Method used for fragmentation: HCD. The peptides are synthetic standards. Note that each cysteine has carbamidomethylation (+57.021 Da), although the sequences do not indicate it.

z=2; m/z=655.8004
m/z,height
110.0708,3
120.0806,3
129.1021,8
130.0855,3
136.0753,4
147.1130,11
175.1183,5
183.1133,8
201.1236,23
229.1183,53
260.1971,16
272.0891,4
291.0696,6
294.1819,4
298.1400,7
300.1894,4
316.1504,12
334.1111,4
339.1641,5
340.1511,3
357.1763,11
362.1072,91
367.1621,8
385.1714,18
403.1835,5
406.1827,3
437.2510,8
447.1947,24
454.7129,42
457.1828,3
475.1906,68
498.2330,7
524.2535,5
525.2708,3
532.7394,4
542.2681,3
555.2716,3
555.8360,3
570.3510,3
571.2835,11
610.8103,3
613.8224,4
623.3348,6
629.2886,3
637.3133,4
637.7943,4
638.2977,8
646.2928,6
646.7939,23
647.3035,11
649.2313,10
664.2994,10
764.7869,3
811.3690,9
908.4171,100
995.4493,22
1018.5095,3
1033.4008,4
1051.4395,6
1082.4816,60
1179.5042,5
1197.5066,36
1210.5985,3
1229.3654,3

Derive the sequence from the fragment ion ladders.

In neutral form, the 2+ precursor at m/z 655.8004 has a mass of 1309.586 Da.

Reading from the C-terminal end, the y series starts at water plus a proton (19.018):
y1 147.1130: +128.0952 = K
y2 260.1971: +113.0841 = L/I
y 664.2994: +404.1023 = a gap, left open
y 811.3690: +147.0696 = F
y 908.4171: +97.0481 = P
y 995.4493: +87.0322 = S
y 1082.4816: +87.0323 = S
y 1197.5066: +115.0250 = D
Subtracting the last y ion from MH+: 113.09 = L/I

b ions, from the N-terminus, starting at a proton (1.007):
b2 229.1183: +228.1110 = a gap, perhaps D + L/I, or E + V, or M + P
b3 316.1504: +87.0321 = S
b4 403.1835: +87.0331 = S
b6 647.3035: +244.1200 = a gap, perhaps F + P, or L/I + M

These singly charged ions give only part of the sequence: LDSSPF[gap 404.1023]LK. Read L as L or I.

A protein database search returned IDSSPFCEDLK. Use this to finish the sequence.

404.1023 = C[Carbamidomethyl]ED (calculated 404.100)
Total: 1309.586 Da calculated, 1309.586 Da from the precursor.

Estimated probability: 99%
Peak identities:
| m/z | ion |
|---|---|
| 147.1130 | y1 +K |
| 260.1971 | y2 +L |
| 664.2994 | y5 +CED |
| 811.3690 | y6 +F |
| 406.1827 | y6²⁺ |
| 908.4171 | y7 +P |
| 454.7129 | y7²⁺ |
| 995.4493 | y8 +S |
| 498.2330 | y8²⁺ |
| 1082.4816 | y9 +S |
| 1197.5066 | y10 +D |
| 229.1183 | b2 +ID |
| 316.1504 | b3 +S |
| 403.1835 | b4 +S |
| 647.3035 | b6 +PF |
| 129.1021 | y1-H2O |
| 130.0855 | y1-NH3 |
| 646.2928 | y5-H2O |
| 532.7394 | y9-H2O²⁺ |
| 1179.5042 | y10-H2O |
| 298.1400 | b3-H2O |
| 385.1714 | b4-H2O |
| 629.2886 | b6-H2O |
| 1033.4008 | b9-H2O |
| 201.1236 | a2 |
| 646.7939 | p-H2O²⁺ |
| 649.2313 | int. PFCED |
| 120.0806 | Imm-F |